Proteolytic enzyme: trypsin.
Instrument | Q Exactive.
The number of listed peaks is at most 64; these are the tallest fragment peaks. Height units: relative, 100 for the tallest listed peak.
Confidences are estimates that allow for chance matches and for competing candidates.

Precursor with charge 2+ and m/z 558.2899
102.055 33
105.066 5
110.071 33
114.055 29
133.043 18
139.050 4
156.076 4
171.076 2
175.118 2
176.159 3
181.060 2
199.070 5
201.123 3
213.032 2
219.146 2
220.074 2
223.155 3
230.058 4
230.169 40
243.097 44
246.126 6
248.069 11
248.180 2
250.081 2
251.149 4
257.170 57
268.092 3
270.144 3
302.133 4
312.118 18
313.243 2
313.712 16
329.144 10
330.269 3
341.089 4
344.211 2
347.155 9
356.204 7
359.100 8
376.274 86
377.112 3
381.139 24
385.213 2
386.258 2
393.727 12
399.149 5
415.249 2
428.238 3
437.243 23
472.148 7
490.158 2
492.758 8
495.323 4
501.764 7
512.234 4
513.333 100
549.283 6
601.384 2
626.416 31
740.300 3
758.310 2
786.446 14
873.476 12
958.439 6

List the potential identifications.
* [Acetyl]-AESC[Carbamidomethyl]LHK[TMT6plex] [99%]

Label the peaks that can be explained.
- y1, 376.274
- y2, 513.333
- y3, 626.416
- y4, 786.446
- y4++, 393.727
- y5, 873.476
- y5++, 437.243
- y6++, 501.764
- b1, 114.055
- b2, 243.097
- b4, 490.158
- b6, 740.300
- y2-H2O, 495.323
- y4-NH3++, 385.213
- y5-H2O++, 428.238
- y6-H2O++, 492.758
- b3-H2O, 312.118
- b4-H2O, 472.148
- a3, 302.133
- p-H2O++, 549.283
- internal-SC[Carbamidomethyl]-CO, 220.074
- internal-LH-CO, 223.155
- internal-SC[Carbamidomethyl]-H2O, 230.058
- internal-SC[Carbamidomethyl], 248.069
- internal-LH, 251.149
- internal-ESC[Carbamidomethyl]-H2O, 359.100
- internal-ESC[Carbamidomethyl], 377.112
- imm(E), 102.055
- imm(H), 110.071
- imm(C(cam)), 133.043
- whole tag, 230.169

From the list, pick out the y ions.
y1, y2, y3, y4, y5 and y6.

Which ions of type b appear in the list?
b1, b2, b4 and b6.